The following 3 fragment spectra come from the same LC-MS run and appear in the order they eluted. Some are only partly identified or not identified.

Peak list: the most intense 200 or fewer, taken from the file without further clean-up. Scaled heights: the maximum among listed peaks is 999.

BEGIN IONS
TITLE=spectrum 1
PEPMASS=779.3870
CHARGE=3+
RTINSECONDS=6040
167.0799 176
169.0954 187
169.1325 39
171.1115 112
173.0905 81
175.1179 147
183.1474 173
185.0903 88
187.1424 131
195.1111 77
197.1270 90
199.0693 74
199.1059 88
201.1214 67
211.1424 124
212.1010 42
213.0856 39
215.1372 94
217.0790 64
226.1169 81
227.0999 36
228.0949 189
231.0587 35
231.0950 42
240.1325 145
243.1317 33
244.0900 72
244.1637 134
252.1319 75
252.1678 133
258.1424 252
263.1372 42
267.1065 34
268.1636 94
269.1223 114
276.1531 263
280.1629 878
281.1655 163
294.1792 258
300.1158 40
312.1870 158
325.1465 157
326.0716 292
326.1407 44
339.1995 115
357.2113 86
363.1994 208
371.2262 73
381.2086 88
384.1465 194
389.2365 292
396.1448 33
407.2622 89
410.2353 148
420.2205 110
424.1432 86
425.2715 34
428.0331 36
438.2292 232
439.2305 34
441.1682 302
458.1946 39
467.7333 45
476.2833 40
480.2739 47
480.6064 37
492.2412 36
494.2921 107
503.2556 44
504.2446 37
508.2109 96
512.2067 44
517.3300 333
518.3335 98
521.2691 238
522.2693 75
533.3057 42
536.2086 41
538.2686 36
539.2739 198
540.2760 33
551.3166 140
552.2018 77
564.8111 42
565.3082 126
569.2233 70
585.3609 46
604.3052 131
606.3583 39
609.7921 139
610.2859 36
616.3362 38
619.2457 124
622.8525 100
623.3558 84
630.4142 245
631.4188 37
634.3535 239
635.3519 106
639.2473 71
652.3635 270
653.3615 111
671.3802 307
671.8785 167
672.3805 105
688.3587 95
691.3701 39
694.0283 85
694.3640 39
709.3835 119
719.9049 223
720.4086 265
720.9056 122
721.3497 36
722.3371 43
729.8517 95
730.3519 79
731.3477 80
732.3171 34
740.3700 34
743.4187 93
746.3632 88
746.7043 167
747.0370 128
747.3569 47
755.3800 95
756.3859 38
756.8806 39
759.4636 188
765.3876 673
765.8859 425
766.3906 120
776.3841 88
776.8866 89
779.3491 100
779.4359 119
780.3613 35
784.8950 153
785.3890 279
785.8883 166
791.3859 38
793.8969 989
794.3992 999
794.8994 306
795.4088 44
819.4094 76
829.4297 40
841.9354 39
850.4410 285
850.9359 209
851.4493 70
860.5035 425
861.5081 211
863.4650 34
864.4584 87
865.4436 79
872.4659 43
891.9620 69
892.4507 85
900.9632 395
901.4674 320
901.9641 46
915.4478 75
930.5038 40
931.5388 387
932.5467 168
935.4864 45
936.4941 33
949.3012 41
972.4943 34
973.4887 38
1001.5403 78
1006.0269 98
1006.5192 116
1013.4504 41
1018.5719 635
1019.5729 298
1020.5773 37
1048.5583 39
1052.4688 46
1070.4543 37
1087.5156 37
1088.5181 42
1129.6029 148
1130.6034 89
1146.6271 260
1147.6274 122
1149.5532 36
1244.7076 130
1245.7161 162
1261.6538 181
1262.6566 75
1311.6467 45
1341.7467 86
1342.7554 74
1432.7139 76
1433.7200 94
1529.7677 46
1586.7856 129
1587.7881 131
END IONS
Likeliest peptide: TGS(+79.97)PLTIGPGNDQSATEIKIEK
Posterior probability: 90%
Also possible: T(+79.97)GSPLTIGPGNDQSATEIKIEK, probability 10%
Explained intensity: 58%
Matched peaks (best match): y15++ 13C (794.3992); y15++ (793.8969); y14++ (765.3876); y9 (1018.5719); y7 (860.5035); y14++ 13C (765.8859); y17++ (900.9632); y8 (931.5388); y4 (517.3300); y17++ 13C (901.4674); y15++ 13C2 (794.8994); y9 13C (1019.5729); b3 (326.0716); y3 (389.2365); y16++ (850.4410); y15-NH3++ (785.3890); b7-H3PO4 (652.3635); y2 (276.1531); y10 (1146.6271); internal-PLT-H2O (294.1792); y2-H2O (258.1424); y5 (630.4142); b5-H3PO4 (438.2292); y7 13C (861.5081); y16++ 13C (850.9359); b6-H3PO4 (539.2739); internal-PGND (384.1465); b3-H3PO4 (228.0949); y11 (1261.6538); internal-PL-CO (183.1474); y8 13C (932.5467); y15-NH3++ 13C (785.8883); internal-PLT (312.1870); b4-H3PO4 (325.1465); y15-H2O++ (784.8950); y10-NH3 (1129.6029); y15 13C (1587.7881); internal-LT-CO (187.1424); y15 (1586.7856); y10-NH3++ (565.3082); b6-H2O (619.2457); internal-PL (211.1424); y10 13C (1147.6274); y14++ 13C2 (766.3906); b8-H3PO4 (709.3835); internal-PGN (269.1223); internal-IG (171.1115); b7-H3PO4 13C (653.3615); y19++ (1006.0269); y4 13C (518.3335); a5 (508.2109); y12++ (688.3587); y13 13C (1433.7200); internal-IGP (268.1636); internal-LT (215.1372); internal-LT-H2O (197.1270); y10-NH3 13C (1130.6034); y17-NH3++ (892.4507); internal-AT (173.0905); y9-NH3 (1001.5403); y13 (1432.7139); y11 13C (1262.6566); y3-H2O (371.2262); internal-DQ (244.0900); y17-H2O++ (891.9620); y14 (1529.7677); y17++ 13C2 (901.9641); internal-GPGN (326.1407); internal-PGNDQ (512.2067); internal-GPG (212.1010); internal-TE (231.0950); y10-H2O++ (564.8111); b5 (536.2086); y14-NH3++ (756.8806); y16-NH3++ (841.9354); internal-TE-H2O (213.0856); y9 13C2 (1020.5773); y5 13C (631.4188); internal-PLTI (425.2715); b5-H3PO4 13C (439.2305); internal-EI (243.1317); b6-H3PO4 13C (540.2760)

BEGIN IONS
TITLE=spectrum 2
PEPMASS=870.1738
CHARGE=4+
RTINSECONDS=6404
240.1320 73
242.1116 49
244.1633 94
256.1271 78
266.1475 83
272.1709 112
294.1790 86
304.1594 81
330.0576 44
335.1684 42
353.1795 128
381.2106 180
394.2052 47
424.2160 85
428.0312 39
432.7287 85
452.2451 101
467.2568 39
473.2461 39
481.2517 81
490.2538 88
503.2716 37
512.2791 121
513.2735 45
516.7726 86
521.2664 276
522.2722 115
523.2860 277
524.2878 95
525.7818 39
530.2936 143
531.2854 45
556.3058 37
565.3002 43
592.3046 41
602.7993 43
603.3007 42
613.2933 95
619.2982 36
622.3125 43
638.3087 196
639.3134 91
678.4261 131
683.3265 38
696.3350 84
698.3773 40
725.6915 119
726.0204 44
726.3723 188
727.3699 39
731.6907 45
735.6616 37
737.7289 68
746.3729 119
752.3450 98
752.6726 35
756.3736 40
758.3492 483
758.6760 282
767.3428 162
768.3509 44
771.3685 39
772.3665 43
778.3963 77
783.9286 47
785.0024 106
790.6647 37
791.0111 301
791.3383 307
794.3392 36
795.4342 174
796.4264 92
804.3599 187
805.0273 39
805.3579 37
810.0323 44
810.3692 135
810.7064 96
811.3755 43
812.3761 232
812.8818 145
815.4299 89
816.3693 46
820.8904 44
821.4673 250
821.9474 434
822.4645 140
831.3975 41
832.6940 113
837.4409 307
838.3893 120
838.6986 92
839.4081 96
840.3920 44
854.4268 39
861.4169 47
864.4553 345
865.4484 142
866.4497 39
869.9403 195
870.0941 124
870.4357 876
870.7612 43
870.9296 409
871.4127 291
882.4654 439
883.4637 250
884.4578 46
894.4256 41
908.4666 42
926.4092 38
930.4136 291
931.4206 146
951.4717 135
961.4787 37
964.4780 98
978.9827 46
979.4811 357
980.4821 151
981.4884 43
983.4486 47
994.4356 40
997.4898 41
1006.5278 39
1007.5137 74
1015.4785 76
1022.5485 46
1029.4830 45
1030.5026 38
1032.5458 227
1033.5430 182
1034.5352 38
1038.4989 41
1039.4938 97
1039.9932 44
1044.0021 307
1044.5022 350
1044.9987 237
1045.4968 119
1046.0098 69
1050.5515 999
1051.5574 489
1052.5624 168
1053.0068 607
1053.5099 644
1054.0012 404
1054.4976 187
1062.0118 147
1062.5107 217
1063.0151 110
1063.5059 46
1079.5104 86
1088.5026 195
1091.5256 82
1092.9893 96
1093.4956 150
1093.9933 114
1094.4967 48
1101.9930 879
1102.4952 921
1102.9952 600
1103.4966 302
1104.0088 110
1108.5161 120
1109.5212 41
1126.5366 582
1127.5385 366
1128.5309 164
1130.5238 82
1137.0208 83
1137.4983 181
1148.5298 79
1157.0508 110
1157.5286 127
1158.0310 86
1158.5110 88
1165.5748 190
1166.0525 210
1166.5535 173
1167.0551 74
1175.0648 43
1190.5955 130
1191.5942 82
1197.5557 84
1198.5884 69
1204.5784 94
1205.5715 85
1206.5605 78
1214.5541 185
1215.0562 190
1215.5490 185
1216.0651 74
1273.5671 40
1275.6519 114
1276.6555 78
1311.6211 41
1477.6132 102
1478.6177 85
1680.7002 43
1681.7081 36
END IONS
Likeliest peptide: AKTQTPPASPAPQPTEERLPSS(+79.97)PVYEDAASFK
Posterior probability: 80%
Also possible: AKTQTPPASPAPQPTEERLPS(+79.97)SPVYEDAASFK, probability 20%
Matched peaks (best match): b11 (1050.5515); y19++ 13C (1102.4952); y19++ (1101.9930); y19-H3PO4++ 13C (1053.5099); y19-H3PO4++ (1053.0068); y19++ 13C2 (1102.9952); y10 (1126.5366); b11 13C (1051.5574); b9 (882.4654); y10 13C (1127.5385); b9-H2O (864.4553); y19++ 13C3 (1103.4966); y8 (930.4136); y5 (523.2860); internal-PPASPA (521.2664); b9 13C (883.4637); b11-H2O (1032.5458); y20++ (1166.0525); y6 (638.3087); y21++ 13C (1215.0562); y21-H3PO4++ (1165.5748); internal-PTEERL (726.3723); y21++ 13C2 (1215.5490); y21++ (1214.5541); b11-H2O 13C (1033.5430); y3 (381.2106); b8 (795.4342); y20++ 13C (1166.5535); b11 13C2 (1052.5624); y7 (767.3428); y30+++ (1093.4956); y8 13C (931.4206); b5 (530.2936); internal-PPAS (353.1795); y20-NH3++ (1157.5286); b5-H2O (512.2791); y10-H2O (1108.5161); internal-PPASPA 13C (522.2722); b13 (1275.6519); y13 (1477.6132); y4 (452.2451); y19-H2O++ (1092.9893); y5 13C (524.2878); internal-PTEER (613.2933); y6 13C (639.3134); b10++ (490.2538); y2 (294.1790); b11-H2O++ (516.7726); y20-NH3++ 13C (1158.0310); y13 13C (1478.6177); internal-QTPP (424.2160); b9-H2O++ (432.7287); internal-PPA (266.1475); b10-H2O++ (481.2517); b13 13C (1276.6555); internal-PAS (256.1271); b8-NH3 (778.3963); y20++ 13C2 (1167.0551); internal-PAPQ (394.2052); y27+++ (983.4486); a11 (1022.5485); b5-NH3 (513.2735); y9 (1029.4830); y21+++ (810.0323); y7 13C (768.3509); b12-H2O++ (565.3002); y10-H2O 13C (1109.5212); internal-PAPQPT (592.3046); y17-NH3++ (994.4356); internal-PTEERL 13C (727.3699); b11++ (525.7818)

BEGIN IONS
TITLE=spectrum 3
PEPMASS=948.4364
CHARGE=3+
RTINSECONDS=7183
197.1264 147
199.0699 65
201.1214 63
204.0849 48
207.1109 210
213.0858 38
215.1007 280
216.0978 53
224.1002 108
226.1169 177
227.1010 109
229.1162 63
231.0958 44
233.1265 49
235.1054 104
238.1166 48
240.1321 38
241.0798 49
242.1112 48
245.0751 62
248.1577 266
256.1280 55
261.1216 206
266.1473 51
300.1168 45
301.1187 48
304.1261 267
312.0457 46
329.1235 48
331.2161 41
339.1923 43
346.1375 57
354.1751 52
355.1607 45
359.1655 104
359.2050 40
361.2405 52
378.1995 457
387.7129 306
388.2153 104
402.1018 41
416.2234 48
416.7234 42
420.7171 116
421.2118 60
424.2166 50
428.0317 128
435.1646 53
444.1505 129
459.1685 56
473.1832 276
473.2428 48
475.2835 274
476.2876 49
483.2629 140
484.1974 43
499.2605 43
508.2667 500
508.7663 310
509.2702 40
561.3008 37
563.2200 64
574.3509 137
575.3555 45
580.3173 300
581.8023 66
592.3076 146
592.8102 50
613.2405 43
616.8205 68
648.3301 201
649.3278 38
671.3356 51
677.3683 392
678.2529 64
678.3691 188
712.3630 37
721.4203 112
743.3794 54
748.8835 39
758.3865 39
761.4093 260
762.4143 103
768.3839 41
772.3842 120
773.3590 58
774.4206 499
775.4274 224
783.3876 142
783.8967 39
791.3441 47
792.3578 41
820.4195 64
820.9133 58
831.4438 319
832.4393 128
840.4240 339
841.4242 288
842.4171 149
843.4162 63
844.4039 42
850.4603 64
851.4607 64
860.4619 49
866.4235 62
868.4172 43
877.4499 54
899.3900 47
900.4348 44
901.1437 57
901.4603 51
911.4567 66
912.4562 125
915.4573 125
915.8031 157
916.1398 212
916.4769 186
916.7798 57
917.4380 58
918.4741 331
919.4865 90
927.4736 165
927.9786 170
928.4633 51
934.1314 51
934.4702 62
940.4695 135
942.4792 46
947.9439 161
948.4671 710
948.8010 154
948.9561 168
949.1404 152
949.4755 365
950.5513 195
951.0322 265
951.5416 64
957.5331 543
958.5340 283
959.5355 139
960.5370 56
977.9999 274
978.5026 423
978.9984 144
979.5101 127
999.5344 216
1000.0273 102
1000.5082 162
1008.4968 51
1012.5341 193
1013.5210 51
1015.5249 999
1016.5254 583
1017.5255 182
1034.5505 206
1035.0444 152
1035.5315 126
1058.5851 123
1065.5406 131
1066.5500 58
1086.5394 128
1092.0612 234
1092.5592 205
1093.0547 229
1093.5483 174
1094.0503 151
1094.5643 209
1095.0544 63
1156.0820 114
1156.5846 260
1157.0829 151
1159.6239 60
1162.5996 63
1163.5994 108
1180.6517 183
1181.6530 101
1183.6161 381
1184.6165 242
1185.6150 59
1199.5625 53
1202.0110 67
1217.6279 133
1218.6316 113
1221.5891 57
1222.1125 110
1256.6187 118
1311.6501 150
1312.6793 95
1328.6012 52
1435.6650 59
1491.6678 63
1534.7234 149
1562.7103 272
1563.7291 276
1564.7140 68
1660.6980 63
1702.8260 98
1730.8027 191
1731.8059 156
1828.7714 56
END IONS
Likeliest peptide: SFS(+79.97)MQDLTTIRGDGAPAPSGPPPPGPGR
Posterior probability: 80%
Also possible: S(+79.97)FSMQDLTTIRGDGAPAPSGPPPPGPGR, probability 10%
Matched peaks (best match): y11 (1015.5249); y11 13C (1016.5254); y11++ (508.2667); y8 (774.4206); y21++ 13C (978.5026); y7 (677.3683); y13 (1183.6161); y10 (918.4741); y9 (831.4438); y11++ 13C (508.7663); y8++ (387.7129); y6 (580.3173); y21++ (977.9999); b15-H3PO4 (1562.7103); b3-H3PO4 (304.1261); y24++ 13C (1156.5846); y13 13C (1184.6165); y23++ (1092.0612); y23++ 13C2 (1093.0547); y8 13C (775.4274); a2 (207.1109); y22++ (1034.5505); y23++ 13C (1092.5592); b17-H3PO4 (1730.8027); y7 13C (678.3691); y11 13C2 (1017.5255); internal-GAP (226.1169); y23++ 13C3 (1093.5483); y20++ 13C (927.9786); y20++ (927.4736); b17-H3PO4 13C (1731.8059); y22++ 13C (1035.0444); y24++ 13C2 (1157.0829); y15 (1311.6501); y13++ (592.3076); y21++ 13C2 (978.9984); y5 (483.2629); y24++ (1156.0820); internal-PSG-H2O (224.1002); b2 (235.1054); y8++ 13C (388.2153); y18++ (820.4195); b5-H3PO4 (563.2200); b6-H3PO4 (678.2529); internal-DL-CO (201.1214); b14-H3PO4 (1491.6678); internal-DL (229.1162); b15 (1660.6980); y13 13C2 (1185.6150); y25++ (1221.5891); b17 (1828.7714); internal-APS (256.1280); b4-H3PO4 (435.1646); internal-PAP (266.1473); y10-NH3 (901.4603); y13++ 13C (592.8102); internal-PSG (242.1112); y9++ (416.2234); internal-APS-H2O (238.1166); b7-H3PO4 (791.3441); y7++ (339.1923); y11-H2O++ (499.2605); y9++ 13C (416.7234); b3 (402.1018); y11++ 13C2 (509.2702); internal-APA (240.1321)

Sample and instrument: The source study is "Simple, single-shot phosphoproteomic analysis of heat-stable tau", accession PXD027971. Species in the dataset: Macaca mulatta and Rattus norvegicus. Protease for the digest: trypsin. Which instrument? Q Exactive.